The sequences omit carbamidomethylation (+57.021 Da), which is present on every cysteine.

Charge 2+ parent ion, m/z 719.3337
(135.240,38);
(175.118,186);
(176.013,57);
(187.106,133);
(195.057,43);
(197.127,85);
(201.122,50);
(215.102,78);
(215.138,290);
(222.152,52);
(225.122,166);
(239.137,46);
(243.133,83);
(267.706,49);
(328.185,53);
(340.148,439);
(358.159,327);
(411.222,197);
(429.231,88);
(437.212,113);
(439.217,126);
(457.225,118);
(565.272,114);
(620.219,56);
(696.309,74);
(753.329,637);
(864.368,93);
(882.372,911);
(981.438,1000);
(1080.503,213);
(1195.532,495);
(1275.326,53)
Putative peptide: ELDVVEGMQFDR, 99%
Error: -5.4 ppm
Backbone bonds with an ion: 9 of 11
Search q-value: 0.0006
Peak assignments:
y1: 175.12
y3: 437.21
y4: 565.27
y5: 696.31
y6: 753.33
y7: 882.37
y8: 981.44
y9: 1080.50
y10: 1195.53
b2: 243.13
b3: 358.16
b4: 457.23
y7-H2O: 864.37
b2-H2O: 225.12
b3-H2O: 340.15
b4-H2O: 439.22
a2: 215.14
a4: 429.23
int. DV-CO: 187.11
int. DV: 215.10
int. LDV: 328.19

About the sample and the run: The proteins were cleaved with trypsin. These are HCD spectra acquired on Orbitrap Fusion Lumos.